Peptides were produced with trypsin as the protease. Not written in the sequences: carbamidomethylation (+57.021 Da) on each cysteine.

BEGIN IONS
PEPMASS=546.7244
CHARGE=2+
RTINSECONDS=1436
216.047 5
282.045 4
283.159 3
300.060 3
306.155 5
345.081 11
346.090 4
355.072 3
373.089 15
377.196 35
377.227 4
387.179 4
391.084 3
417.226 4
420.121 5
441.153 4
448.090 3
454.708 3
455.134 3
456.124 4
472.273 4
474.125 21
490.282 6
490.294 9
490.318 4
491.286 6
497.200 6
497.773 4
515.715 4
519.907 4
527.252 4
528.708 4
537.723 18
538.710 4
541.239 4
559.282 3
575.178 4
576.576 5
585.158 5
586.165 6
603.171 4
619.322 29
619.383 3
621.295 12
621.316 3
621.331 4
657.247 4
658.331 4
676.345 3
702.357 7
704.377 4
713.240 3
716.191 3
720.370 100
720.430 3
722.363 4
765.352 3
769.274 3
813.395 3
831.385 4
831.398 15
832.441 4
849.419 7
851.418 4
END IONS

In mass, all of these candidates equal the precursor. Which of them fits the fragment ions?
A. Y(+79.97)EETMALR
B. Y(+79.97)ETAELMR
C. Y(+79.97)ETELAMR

Y(+79.97)ETELAMR, option C. Tally of matched b and y ions: 4 for A, 5 for B and 8 for C.

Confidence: high, 99%
Fragment assignments:
y2	306.155
a2	345.081
b2-H2O	355.072
y3	377.196
b3-H2O	456.124
b3	474.125
y4	490.282
precursor-H2O 2+	537.723
a4	575.178
b4-H2O	585.158
b4	603.171
y5	619.322
y6-H2O	702.357
y6	720.370
b6-H2O	769.274
y7-H2O	831.398
y7	849.419